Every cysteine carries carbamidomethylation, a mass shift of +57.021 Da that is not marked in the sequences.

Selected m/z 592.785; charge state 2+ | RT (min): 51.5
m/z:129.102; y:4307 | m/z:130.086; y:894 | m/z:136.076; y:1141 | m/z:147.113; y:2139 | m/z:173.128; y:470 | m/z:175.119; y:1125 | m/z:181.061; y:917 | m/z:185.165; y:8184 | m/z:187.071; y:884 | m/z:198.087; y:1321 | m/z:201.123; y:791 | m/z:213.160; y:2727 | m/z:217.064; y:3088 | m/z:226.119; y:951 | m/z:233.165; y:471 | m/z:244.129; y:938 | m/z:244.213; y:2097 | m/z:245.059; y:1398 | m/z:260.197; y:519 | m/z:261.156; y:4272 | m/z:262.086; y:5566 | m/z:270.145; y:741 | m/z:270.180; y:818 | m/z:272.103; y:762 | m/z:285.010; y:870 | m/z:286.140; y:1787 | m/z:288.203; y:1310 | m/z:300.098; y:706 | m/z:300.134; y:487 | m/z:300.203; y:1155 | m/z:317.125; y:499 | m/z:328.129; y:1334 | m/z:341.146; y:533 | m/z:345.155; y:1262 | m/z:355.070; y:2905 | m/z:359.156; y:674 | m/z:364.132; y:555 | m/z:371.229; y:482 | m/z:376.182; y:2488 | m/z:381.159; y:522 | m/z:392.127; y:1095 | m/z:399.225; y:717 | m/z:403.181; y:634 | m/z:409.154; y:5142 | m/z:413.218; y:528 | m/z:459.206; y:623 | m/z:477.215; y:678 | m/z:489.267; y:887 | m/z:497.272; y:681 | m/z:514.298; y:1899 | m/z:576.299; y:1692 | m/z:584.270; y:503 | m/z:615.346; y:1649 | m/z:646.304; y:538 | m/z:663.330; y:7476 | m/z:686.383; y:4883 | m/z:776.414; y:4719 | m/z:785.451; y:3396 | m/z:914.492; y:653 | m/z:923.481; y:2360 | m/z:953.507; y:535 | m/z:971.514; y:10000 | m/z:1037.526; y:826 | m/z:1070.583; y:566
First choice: M[+15.9949]NFISSIDNK
Probability correct: 0.99
Monoisotopic mass: 1183.5543 Da
Intensity explained: 44%
Bonds covered: 9 of 9
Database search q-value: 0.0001
Protein: Galactokinase, putative (EHI_094100, C4LYJ7)
Protein positions: 66-75
Taxon: Entamoeba histolytica
Precursor neutral mass: 1183.555 Da
Assignments:
147.113	y1
261.156	y2
376.182	y3
489.267	y4
576.299	y5
663.330	y6
776.414	y7
923.481	y8
1037.526	y9
262.086	b2
409.154	b3
129.102	y1-H2O
130.086	y1-NH3
244.129	y2-NH3
359.156	y3-NH3
646.304	y6-NH3
198.087	b2-CH4SO
245.059	b2-NH3
345.155	b3-CH4SO
392.127	b3-NH3
381.159	a3
584.270	p-NH3^2
403.181	int(SSID)
Probably mixed in: LVGEVATPEIR [z=2] - y1 175.119, b2 213.160, b3 270.180, y2 288.203, b4 399.225, y4 514.298, y5 615.346, y6 686.383, y7 785.451, y8 914.492, y9 971.514, y10 1070.583

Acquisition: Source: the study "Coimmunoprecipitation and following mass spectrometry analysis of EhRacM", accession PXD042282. Sampled organism(s): Entamoeba histolytica HM-1:IMSS. Sample conditions: strain: HM-1:IMSS; material: trophozoites; genotype: empty vector (pEhEx-HA mock); treatment: DSP crosslinking; medium: BIS medium; extract: anti-HA co-immunoprecipitation eluate. Protease: trypsin. The instrument in this experiment was Orbitrap Fusion Lumos.